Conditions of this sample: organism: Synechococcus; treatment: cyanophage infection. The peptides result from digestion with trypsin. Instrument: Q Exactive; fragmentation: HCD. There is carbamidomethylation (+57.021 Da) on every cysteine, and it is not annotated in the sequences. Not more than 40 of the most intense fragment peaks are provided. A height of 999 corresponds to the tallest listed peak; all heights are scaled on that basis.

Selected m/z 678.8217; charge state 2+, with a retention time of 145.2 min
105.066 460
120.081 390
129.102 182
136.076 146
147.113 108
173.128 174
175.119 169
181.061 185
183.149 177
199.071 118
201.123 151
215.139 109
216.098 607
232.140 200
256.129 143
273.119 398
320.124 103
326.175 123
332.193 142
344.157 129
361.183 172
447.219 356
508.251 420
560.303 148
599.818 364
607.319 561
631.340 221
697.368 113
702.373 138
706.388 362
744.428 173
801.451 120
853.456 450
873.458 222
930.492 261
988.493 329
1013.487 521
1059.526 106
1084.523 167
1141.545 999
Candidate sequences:
  SQGACFVVFEGR [high]
Modified residues: only the fixed ones; Mass error: -0.3 ppm; Share of listed intensity explained: 54%; Precursor neutral mass: 1355.629 Da; Order taken from the database: S1-Q2
Marked peaks:
105.066 460 ?
120.081 390 F immonium
129.102 182 ?
136.076 146 ?
147.113 108 ?
173.128 174 ?
175.119 169 y1
181.061 185 ?
183.149 177 ?
199.071 118 b2-NH3
201.123 151 ?
215.139 109 ?
216.098 607 b2
232.140 200 y2
256.129 143 ?
273.119 398 b3
320.124 103 ?
326.175 123 ?
332.193 142 ?
344.157 129 b4
361.183 172 y3
447.219 356 ?
508.251 420 y4
560.303 148 ?
599.818 364 ?
607.319 561 y5
631.340 221 ?
697.368 113 ?
702.373 138 ?
706.388 362 y6
744.428 173 ?
801.451 120 ?
853.456 450 y7
873.458 222 ?
930.492 261 ?
988.493 329 ?
1013.487 521 y8
1059.526 106 ?
1084.523 167 y9
1141.545 999 y10